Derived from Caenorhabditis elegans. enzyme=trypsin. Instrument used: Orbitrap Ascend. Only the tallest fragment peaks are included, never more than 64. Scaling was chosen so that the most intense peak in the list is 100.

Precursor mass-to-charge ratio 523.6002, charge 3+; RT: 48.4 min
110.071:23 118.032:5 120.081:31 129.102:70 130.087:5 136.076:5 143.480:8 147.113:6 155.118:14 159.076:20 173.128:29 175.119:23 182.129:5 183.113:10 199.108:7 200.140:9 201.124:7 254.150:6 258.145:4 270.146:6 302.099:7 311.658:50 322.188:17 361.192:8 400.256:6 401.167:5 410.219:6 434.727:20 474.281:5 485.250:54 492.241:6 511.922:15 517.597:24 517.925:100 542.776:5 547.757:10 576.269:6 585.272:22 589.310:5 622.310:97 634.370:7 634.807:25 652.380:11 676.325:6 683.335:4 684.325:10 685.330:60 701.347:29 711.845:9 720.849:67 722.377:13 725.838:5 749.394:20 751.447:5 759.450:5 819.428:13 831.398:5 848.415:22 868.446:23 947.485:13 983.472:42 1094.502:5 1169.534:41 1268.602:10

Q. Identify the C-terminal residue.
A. R, arginine.

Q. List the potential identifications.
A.
1. KATVE[Carbamidomethyl]DFVHYFR - probable, 90%

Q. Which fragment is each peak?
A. {"imm(H)": 110.071, "imm(F)": 120.081, "imm(Y)": 136.076, "int TV-CO": 173.128, "y1": 175.119, "b2-H2O": 182.129, "b2-NH3": 183.113, "b2": 200.140, "int TV": 201.124, "int E[Carbamidomethyl]D": 302.099, "y4²⁺": 311.658, "y2": 322.188, "y5²⁺": 361.192, "b4": 400.256, "int VE[Carbamidomethyl]D": 401.167, "y6²⁺": 434.727, "y3": 485.250, "y7²⁺": 492.241, "parent-H2O³⁺": 517.597, "parent-NH3³⁺": 517.925, "b9²⁺": 542.776, "y8-H2O²⁺": 576.269, "y8²⁺": 585.272, "y4": 622.310, "y9²⁺": 634.807, "y10-H2O²⁺": 676.325, "b6-H2O": 683.335, "b6-NH3": 684.325, "y10²⁺": 685.330, "b6": 701.347, "y11-H2O²⁺": 711.845, "y11²⁺": 720.849, "b7": 848.415, "y6": 868.446, "b8": 947.485, "y7": 983.472, "y8": 1169.534, "y9": 1268.602}

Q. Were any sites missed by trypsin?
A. 1 in total, after K1.

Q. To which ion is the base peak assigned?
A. Identity of m/z 517.925: parent-NH3³⁺ - the whole peptide after loss of ammonia.

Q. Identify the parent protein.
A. Condensin complex subunit dpy-26 (dpy-26, G5EGE9), residues 784 to 795.